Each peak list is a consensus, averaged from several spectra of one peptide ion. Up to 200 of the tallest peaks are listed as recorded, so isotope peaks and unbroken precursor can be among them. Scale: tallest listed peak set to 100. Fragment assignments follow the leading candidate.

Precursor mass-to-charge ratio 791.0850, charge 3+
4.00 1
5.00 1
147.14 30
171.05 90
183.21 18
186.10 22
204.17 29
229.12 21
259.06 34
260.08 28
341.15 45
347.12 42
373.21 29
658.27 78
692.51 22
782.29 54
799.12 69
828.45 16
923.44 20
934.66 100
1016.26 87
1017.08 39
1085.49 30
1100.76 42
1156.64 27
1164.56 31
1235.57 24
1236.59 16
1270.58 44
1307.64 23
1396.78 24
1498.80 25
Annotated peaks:
* 147.14 = y1
* 204.17 = y2
* 1085.49 = y10
* 1156.64 = y11
* 1270.58 = y12
* 692.51 = y13²⁺
* 799.12 = y15²⁺
* 934.66 = y18²⁺
* 1016.26 = y19²⁺
* 1100.76 = y21²⁺
* 171.05 = b2
* 341.15 = b4
* 186.10 = y2-H2O
Best match: AVGLYASLVNINAYHQPGVEAGK
Estimated probability: 90%
Next best: -
Modifications: none; Formula: C107H167N29O32; Calculated monoisotopic mass: 2370.2332 Da; Intensity explained: 55%; Bond coverage: 10 of 22

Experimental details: Derived from Zea mays. Fragmentation | HCD. Fragments were measured at unit resolution, so match them within 0.5 m/z.